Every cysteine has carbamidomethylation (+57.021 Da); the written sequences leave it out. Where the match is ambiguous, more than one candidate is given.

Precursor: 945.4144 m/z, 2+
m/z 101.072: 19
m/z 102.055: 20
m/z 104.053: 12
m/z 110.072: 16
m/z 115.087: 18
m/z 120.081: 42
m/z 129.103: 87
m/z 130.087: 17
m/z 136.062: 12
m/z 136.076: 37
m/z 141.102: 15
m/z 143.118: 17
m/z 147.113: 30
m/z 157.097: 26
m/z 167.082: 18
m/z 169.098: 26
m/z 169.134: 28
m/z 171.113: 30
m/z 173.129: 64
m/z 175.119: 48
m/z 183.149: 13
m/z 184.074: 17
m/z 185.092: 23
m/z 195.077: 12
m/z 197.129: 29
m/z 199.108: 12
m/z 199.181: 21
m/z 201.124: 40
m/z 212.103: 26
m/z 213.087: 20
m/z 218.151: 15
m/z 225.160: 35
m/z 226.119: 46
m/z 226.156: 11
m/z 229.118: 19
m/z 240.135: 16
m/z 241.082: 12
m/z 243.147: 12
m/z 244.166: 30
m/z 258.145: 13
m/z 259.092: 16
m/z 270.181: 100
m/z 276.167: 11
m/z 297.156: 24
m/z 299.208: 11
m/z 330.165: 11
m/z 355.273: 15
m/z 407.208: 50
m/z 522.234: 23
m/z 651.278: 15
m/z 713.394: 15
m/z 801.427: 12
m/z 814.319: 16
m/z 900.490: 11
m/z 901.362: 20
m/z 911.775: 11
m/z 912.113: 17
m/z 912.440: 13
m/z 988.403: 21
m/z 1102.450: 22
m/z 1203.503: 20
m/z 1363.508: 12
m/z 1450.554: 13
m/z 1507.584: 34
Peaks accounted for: 102.055 imm. E, 104.053 imm. M, 129.103 a2, 136.076 imm. Y, 157.097 b2, 175.119 y1, 240.135 internal IGS-H2O, 258.145 internal IGS, 270.181 b3, 276.167 y2, 407.208 y3, 522.234 y4, 651.278 y5, 901.362 y7, 988.403 y8, 1102.450 y9, 1203.503 y10, 1363.508 y11, 1450.554 y12, 1507.584 y13
Peptide call: VGLIGSCTNSSYEDMTR
Estimated confidence: highly likely, 90%
Mods: only the fixed ones
Molecular formula: C76H124N22O30S2
Calculated mass: 1888.8295 Da
Precursor mass error: -8.1 ppm
Explained intensity: 40%
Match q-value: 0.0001
Source protein: Aconitate hydratase, mitochondrial (tca-3, Q7S4W0)
Residues: 383-399
Measured neutral mass: 1888.814 Da
Stretches of unproven order: V1-G2, S11-Y12

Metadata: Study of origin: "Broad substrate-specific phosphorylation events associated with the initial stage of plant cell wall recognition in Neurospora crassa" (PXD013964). This sample is of Neurospora crassa origin. Conditions of this sample: strain: FGSC 2489; genotype: wild type; medium: Vogel's salts, pre-grown on 2% sucrose; treatment: glucomannodextrins; dose: 2 mM; time: 2 minute; extract: IMAC phosphopeptide enrichment. Proteins were proteolysed with trypsin. Acquisition was done on Q Exactive.